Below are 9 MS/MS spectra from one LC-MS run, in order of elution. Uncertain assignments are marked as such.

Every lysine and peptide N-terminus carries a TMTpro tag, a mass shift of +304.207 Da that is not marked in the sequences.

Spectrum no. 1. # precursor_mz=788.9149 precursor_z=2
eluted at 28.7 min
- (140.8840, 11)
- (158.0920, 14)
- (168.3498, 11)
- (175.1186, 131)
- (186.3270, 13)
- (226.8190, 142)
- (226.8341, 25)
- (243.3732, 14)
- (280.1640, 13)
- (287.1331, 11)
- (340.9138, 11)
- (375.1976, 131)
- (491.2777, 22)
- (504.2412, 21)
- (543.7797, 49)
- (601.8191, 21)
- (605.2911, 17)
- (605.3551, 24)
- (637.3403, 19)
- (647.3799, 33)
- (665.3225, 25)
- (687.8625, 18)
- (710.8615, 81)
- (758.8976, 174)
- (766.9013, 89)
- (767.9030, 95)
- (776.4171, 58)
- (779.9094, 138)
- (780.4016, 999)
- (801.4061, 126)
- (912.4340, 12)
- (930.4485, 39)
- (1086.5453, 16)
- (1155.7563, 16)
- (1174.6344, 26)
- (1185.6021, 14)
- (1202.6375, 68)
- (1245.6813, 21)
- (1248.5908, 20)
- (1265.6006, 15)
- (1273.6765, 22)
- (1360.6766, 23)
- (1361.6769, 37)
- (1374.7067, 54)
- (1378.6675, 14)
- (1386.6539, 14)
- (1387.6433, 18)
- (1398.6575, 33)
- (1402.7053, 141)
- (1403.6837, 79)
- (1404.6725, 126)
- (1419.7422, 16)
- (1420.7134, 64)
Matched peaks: 175.1186 y1 | 375.1976 y3 | 504.2412 y4 | 605.2911 y5 | 801.4061 y7 | 930.4485 y8 | 1086.5453 y9 | 543.7797 y9 2+ | 491.2777 b2 | 647.3799 b3 | 776.4171 b4 | 1202.6375 b8 | 601.8191 b8 2+ | 1273.6765 b9 | 637.3403 b9 2+ | 1402.7053 b10 | 158.0920 y1-NH3 | 287.1331 y2-NH3 | 912.4340 y8-H2O | 1185.6021 b8-NH3 | 1174.6344 a8 | 1245.6813 a9 | 779.9094 precursor-H2O 2+ | 780.4016 precursor-NH3 2+
Leading candidate: GEREPVTEAER, secure
Modified residues: only the fixed ones
Share of listed intensity explained: 63%

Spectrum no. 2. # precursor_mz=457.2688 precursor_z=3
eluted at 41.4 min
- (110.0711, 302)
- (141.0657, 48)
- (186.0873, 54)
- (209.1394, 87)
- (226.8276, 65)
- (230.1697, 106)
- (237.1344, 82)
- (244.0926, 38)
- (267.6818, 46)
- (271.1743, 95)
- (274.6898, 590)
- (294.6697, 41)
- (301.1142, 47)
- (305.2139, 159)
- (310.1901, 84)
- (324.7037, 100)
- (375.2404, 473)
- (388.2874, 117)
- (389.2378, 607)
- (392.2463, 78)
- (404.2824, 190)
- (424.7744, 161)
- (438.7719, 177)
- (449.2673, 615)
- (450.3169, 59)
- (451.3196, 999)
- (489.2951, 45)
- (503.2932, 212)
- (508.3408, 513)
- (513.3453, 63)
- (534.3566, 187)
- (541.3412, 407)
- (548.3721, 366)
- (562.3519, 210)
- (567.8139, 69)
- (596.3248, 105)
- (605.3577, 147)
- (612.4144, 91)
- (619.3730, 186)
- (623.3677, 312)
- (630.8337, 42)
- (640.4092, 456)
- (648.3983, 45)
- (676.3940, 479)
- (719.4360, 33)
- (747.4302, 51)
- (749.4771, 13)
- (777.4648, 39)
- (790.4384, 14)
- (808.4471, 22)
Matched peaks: 451.3196 y1 | 508.3408 y2 | 623.3677 y3 | 808.4471 y6 | 392.2463 b1 | 449.2673 b2 | 562.3519 b3 | 619.3730 b4 | 676.3940 b5 | 747.4302 b6 | 605.3577 y3-H2O | 790.4384 y6-H2O | 534.3566 a3 | 648.3983 a5 | 719.4360 a6 | 186.0873 int(GGA) | 244.0926 int(GAD) | 301.1142 int(GGAD) | 305.2139 whole tag
Leading candidate: SGIGGADGK, secure
Modified residues: only the fixed ones
Share of listed intensity explained: 44%

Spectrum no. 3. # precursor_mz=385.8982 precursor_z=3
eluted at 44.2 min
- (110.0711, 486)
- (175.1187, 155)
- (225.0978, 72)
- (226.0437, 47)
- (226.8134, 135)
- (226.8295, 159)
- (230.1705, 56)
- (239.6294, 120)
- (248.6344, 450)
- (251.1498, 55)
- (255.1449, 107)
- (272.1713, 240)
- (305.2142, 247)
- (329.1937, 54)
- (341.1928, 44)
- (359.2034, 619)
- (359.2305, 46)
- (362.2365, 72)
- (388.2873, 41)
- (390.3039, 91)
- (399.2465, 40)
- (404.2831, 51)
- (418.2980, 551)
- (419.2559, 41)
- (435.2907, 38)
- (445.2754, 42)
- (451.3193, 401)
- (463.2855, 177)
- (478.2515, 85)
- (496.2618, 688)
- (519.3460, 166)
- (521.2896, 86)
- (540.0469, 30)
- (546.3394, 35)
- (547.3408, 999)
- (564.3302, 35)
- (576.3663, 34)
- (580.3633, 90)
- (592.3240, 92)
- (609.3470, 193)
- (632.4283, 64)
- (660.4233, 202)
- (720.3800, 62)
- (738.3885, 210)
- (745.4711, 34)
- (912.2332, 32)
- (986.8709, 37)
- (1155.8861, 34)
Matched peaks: 175.1187 y1 | 272.1713 y2 | 359.2034 y3 | 496.2618 y4 | 248.6344 y4 2+ | 609.3470 y5 | 738.3885 y6 | 418.2980 b1 | 547.3408 b2 | 660.4233 b3 | 399.2465 b4 2+ | 255.1449 y2-NH3 | 341.1928 y3-H2O | 478.2515 y4-H2O | 239.6294 y4-H2O 2+ | 592.3240 y5-NH3 | 720.3800 y6-H2O | 390.3039 a1 | 519.3460 a2 | 632.4283 a3 | 225.0978 int(HS) | 251.1498 int(IH) | 110.0711 imm H | 305.2142 whole tag
Leading candidate: LEIHSPR, secure
Modified residues: only the fixed ones
Share of listed intensity explained: 77%

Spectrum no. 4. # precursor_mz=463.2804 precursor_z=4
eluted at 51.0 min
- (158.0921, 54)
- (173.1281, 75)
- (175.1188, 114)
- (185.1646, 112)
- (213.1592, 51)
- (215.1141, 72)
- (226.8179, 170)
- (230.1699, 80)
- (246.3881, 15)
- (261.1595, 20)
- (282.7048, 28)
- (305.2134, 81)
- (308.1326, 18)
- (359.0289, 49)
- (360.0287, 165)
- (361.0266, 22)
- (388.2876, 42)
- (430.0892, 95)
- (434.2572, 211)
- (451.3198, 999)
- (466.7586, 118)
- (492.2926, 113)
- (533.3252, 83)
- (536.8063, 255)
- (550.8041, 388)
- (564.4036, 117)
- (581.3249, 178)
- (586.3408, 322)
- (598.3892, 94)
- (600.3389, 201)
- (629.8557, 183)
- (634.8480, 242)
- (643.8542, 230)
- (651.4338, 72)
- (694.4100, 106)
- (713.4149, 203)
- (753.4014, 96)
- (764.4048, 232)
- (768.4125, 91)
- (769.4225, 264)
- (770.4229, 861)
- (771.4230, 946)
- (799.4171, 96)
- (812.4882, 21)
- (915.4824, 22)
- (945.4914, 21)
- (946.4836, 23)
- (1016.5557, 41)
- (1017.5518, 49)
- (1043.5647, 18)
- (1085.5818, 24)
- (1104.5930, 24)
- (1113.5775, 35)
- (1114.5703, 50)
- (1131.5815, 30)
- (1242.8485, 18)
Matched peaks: 451.3198 y1 | 564.4036 y2 | 282.7048 y2 2+ | 651.4338 y3 | 434.2572 b1 | 533.3252 b2 | 466.7586 b5 2+ | 550.8041 b7 2+ | 600.3389 b8 2+ | 643.8542 b9 2+ | 915.4824 b5-NH3 | 634.8480 b9-H2O 2+ | 305.2134 whole tag
Leading candidate: EVENRPAVSLK, secure
Modified residues: only the fixed ones
Share of listed intensity explained: 33%

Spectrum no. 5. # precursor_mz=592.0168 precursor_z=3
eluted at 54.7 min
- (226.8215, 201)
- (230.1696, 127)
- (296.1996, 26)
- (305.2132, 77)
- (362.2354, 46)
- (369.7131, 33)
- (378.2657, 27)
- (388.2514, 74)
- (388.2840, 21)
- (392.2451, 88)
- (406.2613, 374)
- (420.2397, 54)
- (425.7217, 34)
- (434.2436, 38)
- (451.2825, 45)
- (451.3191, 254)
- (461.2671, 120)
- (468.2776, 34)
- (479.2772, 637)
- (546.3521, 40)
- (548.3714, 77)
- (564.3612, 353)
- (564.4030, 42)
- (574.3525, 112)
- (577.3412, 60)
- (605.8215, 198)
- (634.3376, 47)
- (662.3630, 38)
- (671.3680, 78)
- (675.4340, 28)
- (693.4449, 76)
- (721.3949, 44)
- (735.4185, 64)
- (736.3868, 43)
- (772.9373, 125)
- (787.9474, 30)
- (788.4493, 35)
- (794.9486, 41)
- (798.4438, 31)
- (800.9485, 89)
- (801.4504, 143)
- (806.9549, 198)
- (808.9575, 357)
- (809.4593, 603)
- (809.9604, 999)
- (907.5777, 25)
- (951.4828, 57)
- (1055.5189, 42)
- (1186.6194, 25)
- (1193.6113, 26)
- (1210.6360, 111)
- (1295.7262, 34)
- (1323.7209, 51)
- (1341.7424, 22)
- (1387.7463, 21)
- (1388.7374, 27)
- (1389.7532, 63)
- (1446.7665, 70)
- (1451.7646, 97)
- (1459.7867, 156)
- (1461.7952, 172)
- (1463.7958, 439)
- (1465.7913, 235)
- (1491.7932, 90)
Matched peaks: 451.3191 y1 | 564.4030 y2 | 693.4449 y3 | 907.5777 y5 | 468.2776 b1 | 369.7131 b3 2+ | 1210.6360 b7 | 605.8215 b7 2+ | 1323.7209 b8 | 662.3630 b8 2+ | 675.4340 y3-H2O | 721.3949 b3-NH3 | 425.7217 b4-NH3 2+ | 951.4828 b5-NH3 | 1193.6113 b7-NH3 | 1295.7262 a8 | 305.2132 whole tag
Leading candidate: YNRETLEIK, probable
Modified residues: only the fixed ones
Share of listed intensity explained: 14%

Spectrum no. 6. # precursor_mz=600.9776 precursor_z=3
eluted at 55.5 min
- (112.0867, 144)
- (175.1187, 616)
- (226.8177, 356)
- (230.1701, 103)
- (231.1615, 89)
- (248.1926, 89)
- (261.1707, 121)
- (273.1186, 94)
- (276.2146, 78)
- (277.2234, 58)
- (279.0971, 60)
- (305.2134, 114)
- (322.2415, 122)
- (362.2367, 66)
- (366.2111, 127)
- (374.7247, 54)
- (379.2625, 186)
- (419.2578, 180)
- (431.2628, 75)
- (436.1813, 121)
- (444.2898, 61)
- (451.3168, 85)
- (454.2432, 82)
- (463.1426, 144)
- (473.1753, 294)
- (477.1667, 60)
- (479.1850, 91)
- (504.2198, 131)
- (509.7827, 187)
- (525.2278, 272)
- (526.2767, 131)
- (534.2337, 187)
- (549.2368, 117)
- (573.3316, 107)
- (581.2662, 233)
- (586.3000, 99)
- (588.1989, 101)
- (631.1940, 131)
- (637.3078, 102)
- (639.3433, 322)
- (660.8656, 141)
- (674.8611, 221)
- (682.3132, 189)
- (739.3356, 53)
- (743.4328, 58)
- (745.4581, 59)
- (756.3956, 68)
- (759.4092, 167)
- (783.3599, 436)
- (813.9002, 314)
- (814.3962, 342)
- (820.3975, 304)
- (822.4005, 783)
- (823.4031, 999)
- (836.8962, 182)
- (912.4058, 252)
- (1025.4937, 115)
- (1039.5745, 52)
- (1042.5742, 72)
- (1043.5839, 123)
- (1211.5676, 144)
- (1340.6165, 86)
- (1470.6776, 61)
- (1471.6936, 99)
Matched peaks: 175.1187 y1 | 581.2662 y5 | 682.3132 y6 | 783.3599 y7 | 912.4058 y8 | 1025.4937 y9 | 1211.5676 y10 | 1340.6165 y11 | 231.1615 b1 2+ | 509.7827 b5 2+ | 639.3433 b8 2+ | 674.8611 b9 2+ | 756.3956 b10 2+ | 813.9002 b11 2+ | 273.1186 y2-NH3 | 436.1813 y3-NH3 | 573.3316 b2-NH3 | 759.4092 b3-NH3 | 112.0867 imm R-NH3 | 305.2134 whole tag | 814.3962 b11 2+ isotope
Leading candidate: REWLETTGAYDR, secure
Modified residues: only the fixed ones
Share of listed intensity explained: 39%

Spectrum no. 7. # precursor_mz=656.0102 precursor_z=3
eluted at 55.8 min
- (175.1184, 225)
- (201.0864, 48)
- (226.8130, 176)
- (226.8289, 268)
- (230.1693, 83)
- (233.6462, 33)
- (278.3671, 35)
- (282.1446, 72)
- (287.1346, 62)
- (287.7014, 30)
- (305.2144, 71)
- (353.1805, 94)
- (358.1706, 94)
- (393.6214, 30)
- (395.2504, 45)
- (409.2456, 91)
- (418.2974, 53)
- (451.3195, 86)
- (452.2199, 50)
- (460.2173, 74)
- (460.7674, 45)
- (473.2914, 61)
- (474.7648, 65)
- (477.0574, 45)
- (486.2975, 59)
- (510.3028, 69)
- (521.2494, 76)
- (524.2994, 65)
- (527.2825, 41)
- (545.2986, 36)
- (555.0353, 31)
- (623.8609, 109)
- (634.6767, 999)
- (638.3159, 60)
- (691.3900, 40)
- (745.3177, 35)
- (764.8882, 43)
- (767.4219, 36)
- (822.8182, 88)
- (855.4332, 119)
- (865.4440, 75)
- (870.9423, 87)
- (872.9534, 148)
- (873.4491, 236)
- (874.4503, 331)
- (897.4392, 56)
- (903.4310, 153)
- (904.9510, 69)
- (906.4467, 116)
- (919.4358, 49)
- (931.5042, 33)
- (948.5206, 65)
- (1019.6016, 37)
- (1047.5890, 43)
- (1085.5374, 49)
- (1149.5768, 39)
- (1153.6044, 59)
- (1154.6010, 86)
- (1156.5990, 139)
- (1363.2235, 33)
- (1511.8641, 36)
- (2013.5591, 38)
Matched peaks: 175.1184 y1 | 919.4358 y9 | 460.2173 y9 2+ | 418.2974 b1 | 287.7014 b2 2+ | 409.2456 b4 2+ | 948.5206 b5 | 474.7648 b5 2+ | 1047.5890 b6 | 524.2994 b6 2+ | 855.4332 y9-CH4SO | 1085.5374 y11-CH4SO | 931.5042 b5-NH3 | 1019.6016 a6 | 634.6767 precursor-CH4SO 3+ | 305.2144 whole tag
Leading candidate: IRNEMVPGVEGGM(+15.99)TR, favoured; or IRNEMVP(+15.99)GVEGGMTR, outside chance
The doubt is over which residue is modified.

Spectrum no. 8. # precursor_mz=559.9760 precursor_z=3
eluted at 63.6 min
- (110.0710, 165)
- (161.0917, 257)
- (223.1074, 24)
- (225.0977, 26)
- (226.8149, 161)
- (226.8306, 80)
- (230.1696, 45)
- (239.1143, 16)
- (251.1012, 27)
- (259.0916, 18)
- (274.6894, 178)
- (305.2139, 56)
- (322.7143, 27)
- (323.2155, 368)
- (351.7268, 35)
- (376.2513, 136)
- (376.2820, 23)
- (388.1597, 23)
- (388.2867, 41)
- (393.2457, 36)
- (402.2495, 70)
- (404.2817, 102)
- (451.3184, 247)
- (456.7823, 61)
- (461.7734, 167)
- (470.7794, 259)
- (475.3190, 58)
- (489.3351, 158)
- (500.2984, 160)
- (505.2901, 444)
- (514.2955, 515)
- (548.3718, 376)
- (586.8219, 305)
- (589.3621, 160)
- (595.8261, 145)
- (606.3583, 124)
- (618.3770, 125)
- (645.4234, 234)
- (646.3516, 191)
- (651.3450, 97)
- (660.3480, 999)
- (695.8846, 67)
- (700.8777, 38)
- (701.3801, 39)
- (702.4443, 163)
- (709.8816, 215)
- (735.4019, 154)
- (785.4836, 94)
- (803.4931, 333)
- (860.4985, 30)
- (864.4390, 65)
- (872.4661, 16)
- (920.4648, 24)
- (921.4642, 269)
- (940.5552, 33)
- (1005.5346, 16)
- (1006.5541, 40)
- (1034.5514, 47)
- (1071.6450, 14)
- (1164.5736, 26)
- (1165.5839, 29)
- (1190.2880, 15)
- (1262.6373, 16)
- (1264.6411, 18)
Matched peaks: 161.0917 y2 | 376.2513 b1 | 475.3190 b2 | 589.3621 b3 | 702.4443 b4 | 803.4931 b5 | 940.5552 b6 | 470.7794 b6 2+ | 514.2955 b7 2+ | 595.8261 b8 2+ | 660.3480 b9 2+ | 709.8816 b10 2+ | 785.4836 b5-H2O | 461.7734 b6-H2O 2+ | 505.2901 b7-H2O 2+ | 586.8219 b8-H2O 2+ | 700.8777 b10-H2O 2+ | 223.1074 int(SY-CO) | 225.0977 int(HS) | 239.1143 int(TH) | 251.1012 int(SY) | 388.1597 int(HSY) | 110.0710 imm H | 305.2139 whole tag | 701.3801 b10-H2O 2+ isotope
Leading candidate: AVNITHSYEVVAA, secure
Modified residues: only the fixed ones
Share of listed intensity explained: 55%
Further peaks fit a co-eluting peptide: VMAEEGLPPK, charge 3, m/z 560.33; its peaks: 451.3184 y1 | 548.3718 y2 | 606.3583 b3 | 645.4234 y3 | 735.4019 b4 | 864.4390 b5 | 921.4642 b6 | 1034.5514 b7

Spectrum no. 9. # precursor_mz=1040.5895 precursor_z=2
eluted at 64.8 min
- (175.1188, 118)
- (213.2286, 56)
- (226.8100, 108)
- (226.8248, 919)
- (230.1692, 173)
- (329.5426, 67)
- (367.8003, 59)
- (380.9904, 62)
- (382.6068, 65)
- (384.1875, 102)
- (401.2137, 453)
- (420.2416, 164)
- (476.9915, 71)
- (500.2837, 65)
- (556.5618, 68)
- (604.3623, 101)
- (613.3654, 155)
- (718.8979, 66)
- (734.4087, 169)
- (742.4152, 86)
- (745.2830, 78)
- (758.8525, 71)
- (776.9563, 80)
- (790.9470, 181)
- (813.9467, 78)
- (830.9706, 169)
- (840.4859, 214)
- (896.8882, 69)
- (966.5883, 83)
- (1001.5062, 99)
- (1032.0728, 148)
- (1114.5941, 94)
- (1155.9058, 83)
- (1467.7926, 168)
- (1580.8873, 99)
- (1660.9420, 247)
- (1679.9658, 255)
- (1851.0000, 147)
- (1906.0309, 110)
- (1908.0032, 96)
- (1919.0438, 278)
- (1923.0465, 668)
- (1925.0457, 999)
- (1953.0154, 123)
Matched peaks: 175.1188 y1 | 401.2137 y3 | 500.2837 y4 | 613.3654 y5 | 742.4152 y6 | 1001.5062 y8 | 1114.5941 y9 | 1660.9420 y11 | 830.9706 y11 2+ | 420.2416 b1 | 966.5883 b3 | 1467.7926 b7 | 734.4087 b7 2+ | 1580.8873 b8 | 790.9470 b8 2+ | 1679.9658 b9 | 840.4859 b9 2+ | 1906.0309 b11 | 384.1875 y3-NH3 | 1032.0728 precursor-NH3 2+
Leading candidate: DNKLQMELVPER, secure
Modified residues: only the fixed ones
Share of listed intensity explained: 41%

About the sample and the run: Protease for the digest: trypsin. Run on Orbitrap Fusion Lumos.